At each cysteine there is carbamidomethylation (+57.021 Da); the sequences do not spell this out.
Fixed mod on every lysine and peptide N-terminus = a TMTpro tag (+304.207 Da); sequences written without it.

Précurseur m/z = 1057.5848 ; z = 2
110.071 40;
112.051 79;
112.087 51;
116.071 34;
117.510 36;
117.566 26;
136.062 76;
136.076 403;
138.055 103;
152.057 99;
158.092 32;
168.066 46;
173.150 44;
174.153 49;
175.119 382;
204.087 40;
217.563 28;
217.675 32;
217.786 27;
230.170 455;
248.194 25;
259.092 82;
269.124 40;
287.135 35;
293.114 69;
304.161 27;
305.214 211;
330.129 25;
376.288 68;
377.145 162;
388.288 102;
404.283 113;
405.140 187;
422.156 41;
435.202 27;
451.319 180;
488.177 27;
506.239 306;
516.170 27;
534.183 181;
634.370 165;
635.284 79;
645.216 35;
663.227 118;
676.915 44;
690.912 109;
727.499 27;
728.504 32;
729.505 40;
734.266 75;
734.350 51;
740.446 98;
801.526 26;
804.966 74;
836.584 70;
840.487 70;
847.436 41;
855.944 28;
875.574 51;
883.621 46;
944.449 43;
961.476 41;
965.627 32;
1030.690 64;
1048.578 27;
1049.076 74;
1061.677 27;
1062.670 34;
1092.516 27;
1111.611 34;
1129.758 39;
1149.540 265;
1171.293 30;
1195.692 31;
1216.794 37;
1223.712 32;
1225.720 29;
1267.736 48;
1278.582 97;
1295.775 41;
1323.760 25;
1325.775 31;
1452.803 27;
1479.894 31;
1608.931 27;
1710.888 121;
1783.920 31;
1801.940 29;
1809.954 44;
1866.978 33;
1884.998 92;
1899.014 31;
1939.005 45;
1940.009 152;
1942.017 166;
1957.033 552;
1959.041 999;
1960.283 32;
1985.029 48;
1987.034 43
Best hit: VKEGMNIVEAMER
Conf.: high
Modifications: only the fixed ones
Matched intensity: 32%
Bond coverage: 12 of 12
Protein: Peptidyl-prolyl cis-trans isomerase A (PPIA, P62937)
Protein positions: 132-144
Protein's organism: Homo sapiens
Residues whose order the peaks leave open: none
Annotation: imm(R-NH3) (112.087), y1-NH3 (158.092), y1 (175.119), y2-NH3 (287.135), y2 (304.161), tag ion (305.214), a1 (376.288), b1 (404.283), y3 (435.202), y4 (506.239), b6^2 (634.370), y5 (635.284), b7^2 (690.912), y6 (734.350), b8^2 (740.446), b9^2 (804.966), b2 (836.584), b10^2 (840.487), y7 (847.436), y12^2 (855.944), y8-NH3 (944.449), y8 (961.476), b3 (965.627), precursor-H2O^2 (1048.578), precursor-NH3^2 (1049.076), y9 (1092.516), y10 (1149.540), b6 (1267.736), y11 (1278.582), b8 (1479.894), b9 (1608.931), y12 (1710.888)

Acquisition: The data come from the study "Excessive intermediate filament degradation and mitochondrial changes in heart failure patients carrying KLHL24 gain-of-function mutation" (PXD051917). Species sampled: Homo sapiens. Enzyme used for proteolysis: trypsin. Instrument: Orbitrap Exploris 480; fragmentation: HCD.